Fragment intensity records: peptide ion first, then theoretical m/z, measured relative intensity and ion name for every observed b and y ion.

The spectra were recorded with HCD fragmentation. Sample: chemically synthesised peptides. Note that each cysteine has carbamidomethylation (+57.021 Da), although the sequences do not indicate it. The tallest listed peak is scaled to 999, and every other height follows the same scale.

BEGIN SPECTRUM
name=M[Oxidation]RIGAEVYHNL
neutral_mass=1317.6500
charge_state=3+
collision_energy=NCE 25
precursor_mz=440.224
ProductMz  I(rel)  Annotation
546.267  999  y4
674.329  947  b6
545.286  647  b5
645.336  491  y5
474.249  471  b4
383.204  261  y3
132.102  202  y1
337.668  191  b6(2+)
774.378  156  y6
323.171  148  y5(2+)
773.397  94  b7
273.147  84  b5(2+)
594.285  81  b10(2+)
237.628  76  b4(2+)
304.144  49  b2
END SPECTRUM

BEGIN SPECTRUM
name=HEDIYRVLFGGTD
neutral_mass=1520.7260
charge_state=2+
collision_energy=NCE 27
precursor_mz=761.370
ProductMz  I(rel)  Annotation
1255.632  999  y11
267.109  878  b2
694.852  715  b12(2+)
587.306  508  b9(2+)
1027.521  429  y9
1384.674  377  y12
1026.537  365  b8
1140.605  278  y10
382.136  267  b3
496.204  249  y5
1173.605  236  b9
495.220  195  b4
235.092  178  y2
134.045  177  y1
644.328  174  b11(2+)
END SPECTRUM

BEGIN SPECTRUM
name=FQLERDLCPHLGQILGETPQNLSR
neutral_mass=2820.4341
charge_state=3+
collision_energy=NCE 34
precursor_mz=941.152
ProductMz  I(rel)  Annotation
1062.504  999  b8
1001.501  944  y9
1114.585  870  y10
648.811  783  b10(2+)
797.893  702  b13(2+)
1412.749  665  y13
733.864  396  b12(2+)
714.389  377  y6
815.437  352  y7
789.389  330  b6
276.134  316  b2
1227.669  309  y11
902.473  252  b7
705.353  239  b11(2+)
1525.833  218  y14
175.119  190  y1
854.435  181  b14(2+)
944.480  127  y8
1296.615  124  b10
1355.728  119  y12
531.755  95  b8(2+)
910.977  86  b15(2+)
262.151  77  y2
880.476  77  y16(2+)
580.282  72  b9(2+)
518.261  72  b4
489.278  57  y4
674.362  53  b5
1159.556  49  b9
939.488  49  b16(2+)
389.218  44  b3
831.950  36  y15(2+)
375.235  35  y3
1004.009  33  b17(2+)
451.740  27  b7(2+)
1273.661  24  y22(2+)
END SPECTRUM

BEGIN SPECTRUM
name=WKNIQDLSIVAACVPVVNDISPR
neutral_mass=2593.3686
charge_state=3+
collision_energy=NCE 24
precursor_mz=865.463
ProductMz  I(rel)  Annotation
996.547  999  y9
498.777  376  y9(2+)
800.426  140  y7
599.335  86  b10(2+)
1095.616  80  y10
1255.646  78  y11
899.495  78  y8
1598.836  71  b14
701.358  66  y6
634.854  64  b11(2+)
750.387  59  b13(2+)
670.367  54  b5
670.372  54  b12(2+)
898.478  51  b7
1098.594  49  b9
985.510  46  b8
548.311  40  y10(2+)
359.204  39  y3
1268.700  35  b11
799.922  34  b14(2+)
848.448  32  b15(2+)
272.172  26  y2
175.119  18  y1
END SPECTRUM

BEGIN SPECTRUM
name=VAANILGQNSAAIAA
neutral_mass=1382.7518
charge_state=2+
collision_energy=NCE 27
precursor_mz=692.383
ProductMz  I(rel)  Annotation
1110.590  999  b12
161.092  411  y2
1039.553  260  b11
469.277  138  b5
617.325  113  y7
171.113  108  b2
END SPECTRUM

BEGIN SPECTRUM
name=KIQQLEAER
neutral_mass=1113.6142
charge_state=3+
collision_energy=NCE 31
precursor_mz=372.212
ProductMz  I(rel)  Annotation
375.199  999  y3
504.241  950  y4
175.119  675  y1
370.245  240  b3
498.303  236  b4
304.162  184  y2
617.325  135  y5
242.186  95  b2
185.626  18  b3(2+)
249.655  17  b4(2+)
309.166  17  y5(2+)
END SPECTRUM

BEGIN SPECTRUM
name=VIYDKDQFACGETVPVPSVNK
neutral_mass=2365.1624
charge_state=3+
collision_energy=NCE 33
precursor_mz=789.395
ProductMz  I(rel)  Annotation
544.309  999  y5
740.430  630  y7
213.160  198  b2
261.156  150  y2
360.224  64  y3
839.499  60  y8
1080.536  57  b9
862.430  52  b7
447.256  48  y4
643.377  48  y6
940.546  44  y9
1009.499  44  b8
734.372  32  b6
370.719  28  y7(2+)
1126.610  28  y11
147.113  27  y1
491.250  25  b4
1286.641  16  y12
1240.567  16  b10
619.345  16  b5
376.223  15  b3
272.658  13  y5(2+)
1077.512  9  y19(2+)
1426.631  9  b12
938.467  8  y17(2+)
505.253  8  b8(2+)
1527.678  7  b13
END SPECTRUM

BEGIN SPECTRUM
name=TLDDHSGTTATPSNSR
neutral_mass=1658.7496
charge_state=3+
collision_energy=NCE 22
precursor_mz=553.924
ProductMz  I(rel)  Annotation
560.279  999  y5
280.643  462  y5(2+)
550.746  368  b11(2+)
723.316  187  y14(2+)
661.326  172  y6
331.167  167  y6(2+)
500.223  145  b10(2+)
999.438  142  b10
1100.485  114  b11
215.139  78  b2
463.226  49  y4
928.401  45  b9
732.363  44  y7
464.704  38  b9(2+)
599.273  35  b12(2+)
827.353  30  b8
414.180  24  b8(2+)
END SPECTRUM

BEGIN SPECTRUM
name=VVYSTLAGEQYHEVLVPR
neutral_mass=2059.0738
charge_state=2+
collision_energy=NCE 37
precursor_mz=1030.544
ProductMz  I(rel)  Annotation
1326.680  999  y11
1397.717  803  y12
272.172  766  y2
199.144  665  b2
849.494  427  y7
583.393  424  y5
1140.616  360  y9
1012.557  338  y8
1510.801  300  y13
712.435  256  y6
484.324  254  y4
371.240  254  y3
175.119  219  y1
1269.659  179  y10
362.207  165  b3
1611.849  141  y14
1698.881  126  y15
699.362  70  y12(2+)
1477.696  63  b13
1861.944  60  y16
449.239  60  b4
663.844  39  y11(2+)
END SPECTRUM